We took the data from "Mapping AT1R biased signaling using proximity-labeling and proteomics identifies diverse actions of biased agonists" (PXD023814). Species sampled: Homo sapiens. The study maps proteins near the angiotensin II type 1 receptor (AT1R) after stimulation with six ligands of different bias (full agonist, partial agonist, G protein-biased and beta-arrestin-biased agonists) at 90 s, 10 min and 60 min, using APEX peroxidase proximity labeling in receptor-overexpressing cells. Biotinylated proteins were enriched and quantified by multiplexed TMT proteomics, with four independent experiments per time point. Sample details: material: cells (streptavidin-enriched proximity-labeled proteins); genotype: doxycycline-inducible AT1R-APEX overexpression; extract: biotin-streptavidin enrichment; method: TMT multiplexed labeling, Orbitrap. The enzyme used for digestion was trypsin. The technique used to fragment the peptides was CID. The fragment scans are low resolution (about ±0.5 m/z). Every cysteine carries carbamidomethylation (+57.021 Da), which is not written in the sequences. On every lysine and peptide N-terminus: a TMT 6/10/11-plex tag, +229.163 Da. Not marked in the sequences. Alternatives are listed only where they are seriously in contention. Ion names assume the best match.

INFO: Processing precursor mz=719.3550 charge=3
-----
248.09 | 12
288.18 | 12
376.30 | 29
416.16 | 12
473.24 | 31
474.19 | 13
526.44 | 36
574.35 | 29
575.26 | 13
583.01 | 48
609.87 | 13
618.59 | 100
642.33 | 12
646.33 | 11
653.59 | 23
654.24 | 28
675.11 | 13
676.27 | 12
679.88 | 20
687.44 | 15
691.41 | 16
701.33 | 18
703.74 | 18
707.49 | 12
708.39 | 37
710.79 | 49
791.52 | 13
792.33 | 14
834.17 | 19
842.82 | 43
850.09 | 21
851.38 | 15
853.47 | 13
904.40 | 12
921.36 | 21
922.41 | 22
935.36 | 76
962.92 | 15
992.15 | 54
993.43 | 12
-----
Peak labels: y2 at 288.18, y4 at 473.24, y5 at 574.35, y8 at 921.36, y12++ at 675.11, b6 at 922.41, b7++ at 526.44, b8++ at 583.01, b9++ at 618.59, b10++ at 654.24, b12++ at 792.33, b13++ at 842.82, b15++ at 935.36, y4 isotope at 474.19, y5 isotope at 575.26
Proposed peptide: TTCSENELAAEFTNAIR
Estimated probability: 0.99
Modifications: only the fixed ones; Chemical formula: C87[13C]4H147N24[15N]O33S; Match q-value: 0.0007; Protein match: Colorectal mutant cancer protein (MCC, P23508); Protein's organism: Homo sapiens; Residues whose order the peaks leave open: T1-E5, E11-F12, N14-A15, I16-R17